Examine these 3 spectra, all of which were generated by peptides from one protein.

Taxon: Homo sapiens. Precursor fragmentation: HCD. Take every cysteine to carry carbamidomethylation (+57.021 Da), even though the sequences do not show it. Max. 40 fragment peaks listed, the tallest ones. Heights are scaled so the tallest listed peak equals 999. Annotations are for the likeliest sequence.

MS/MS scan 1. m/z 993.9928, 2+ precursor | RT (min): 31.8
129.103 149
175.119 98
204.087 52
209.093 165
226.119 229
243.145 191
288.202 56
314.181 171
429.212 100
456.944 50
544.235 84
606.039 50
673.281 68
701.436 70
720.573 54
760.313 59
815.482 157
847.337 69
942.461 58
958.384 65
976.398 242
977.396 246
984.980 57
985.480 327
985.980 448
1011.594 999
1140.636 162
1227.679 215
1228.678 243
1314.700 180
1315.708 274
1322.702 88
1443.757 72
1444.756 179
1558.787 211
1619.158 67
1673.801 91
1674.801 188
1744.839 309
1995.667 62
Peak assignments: 175.119 [y1 +R], 288.202 [y2 +L], 701.436 [y6], 815.482 [y7 +N], 1011.594 [y9 +PV], 1140.636 [y10 +E], 1227.679 [y11 +S], 1314.700 [y12 +S], 1443.757 [y13 +E], 1558.787 [y14 +D], 1673.801 [y15 +D], 1744.839 [y16 +A], 243.145 [b2 +NK], 314.181 [b3 +A], 429.212 [b4 +D], 544.235 [b5 +D], 673.281 [b6 +E], 760.313 [b7 +S], 847.337 [b8 +S], 976.398 [b9 +E], 226.119 [b2-NH3], 958.384 [b9-H2O], 984.980 [prec-H2O^2], 985.480 [prec-NH3^2], 977.396 [b9 M+1], 985.980 [prec-NH3^2 M+1], 1228.678 [y11 M+1], 1315.708 [y12 M+1]
ID: NKADDESSEPVNTNVVLR
Posterior probability: 99%
Other candidates: none close

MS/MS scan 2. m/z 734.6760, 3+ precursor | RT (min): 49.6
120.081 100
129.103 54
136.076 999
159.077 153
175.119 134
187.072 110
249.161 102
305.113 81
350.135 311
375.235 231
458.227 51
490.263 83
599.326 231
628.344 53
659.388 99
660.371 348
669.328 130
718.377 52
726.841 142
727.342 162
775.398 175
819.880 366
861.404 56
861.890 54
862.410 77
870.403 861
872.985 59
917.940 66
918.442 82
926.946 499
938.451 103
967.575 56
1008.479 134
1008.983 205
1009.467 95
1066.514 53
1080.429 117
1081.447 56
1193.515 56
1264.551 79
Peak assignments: 175.119 [y1 +R], 375.235 [y3 +SI], 490.263 [y4 +D], 660.371 [y6 +GL], 775.398 [y7 +D], 938.451 [y8 +Y], 1066.514 [y9 +Q], 669.328 [y11^2 +RD], 726.841 [y12^2 +D], 819.880 [y13^2 +W], 870.403 [y14^2 +T], 926.946 [y15^2 +L], 1008.479 [y16^2 +Y], 187.072 [b2 +DA], 350.135 [b3 +Y], 1264.551 [b10], 861.404 [y14-H2O^2], 861.890 [y14-NH3^2], 917.940 [y15-H2O^2], 918.442 [y15-NH3^2], 159.077 [a2], 136.076 [imm(Y)], 727.342 [y12^2 M+1], 1008.983 [y16^2 M+1]
ID: DAYLTWDRDQYDGLDSIR
Posterior probability: 99%
Other candidates: none close

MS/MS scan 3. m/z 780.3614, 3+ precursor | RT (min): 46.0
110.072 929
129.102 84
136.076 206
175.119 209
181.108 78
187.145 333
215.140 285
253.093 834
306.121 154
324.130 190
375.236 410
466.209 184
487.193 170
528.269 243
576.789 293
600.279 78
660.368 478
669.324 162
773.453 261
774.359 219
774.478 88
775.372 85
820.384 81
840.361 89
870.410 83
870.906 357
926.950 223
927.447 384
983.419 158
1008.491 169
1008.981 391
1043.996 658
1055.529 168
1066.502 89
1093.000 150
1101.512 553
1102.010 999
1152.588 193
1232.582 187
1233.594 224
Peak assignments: 175.119 [y1 +R], 375.236 [y3 +SI], 660.368 [y6 +GLD], 669.324 [y11^2], 870.410 [y14^2 +TWD], 926.950 [y15^2 +L], 1043.996 [y17^2 +AY], 1101.512 [y18^2 +D], 253.093 [b2 +HD], 324.130 [b3 +A], 487.193 [b4 +Y], 600.279 [b5 +L], 840.361 [b13^2], 1093.000 [y18-NH3^2], 306.121 [b3-H2O], 774.359 [prec-H2O^3], 187.145 [int. LT-CO], 215.140 [int. LT], 110.072 [imm(H)], 136.076 [imm(Y)], 927.447 [y15^2 M+1], 1102.010 [y18^2 M+1]
ID: HDAYLTWDRDQYDGLDSIR
Posterior probability: 99%
Other candidates: none close

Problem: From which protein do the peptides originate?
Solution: Neuronal acetylcholine receptor subunit alpha-9 (CHRNA9, Q9UGM1).

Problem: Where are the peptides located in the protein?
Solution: HDAYLTWDRDQYDGLDSIR (88-106), DAYLTWDRDQYDGLDSIR (89-106), NKADDESSEPVNTNVVLR (121-138).

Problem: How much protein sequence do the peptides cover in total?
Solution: The coverage comes to 37 of 479 residues, or 8%.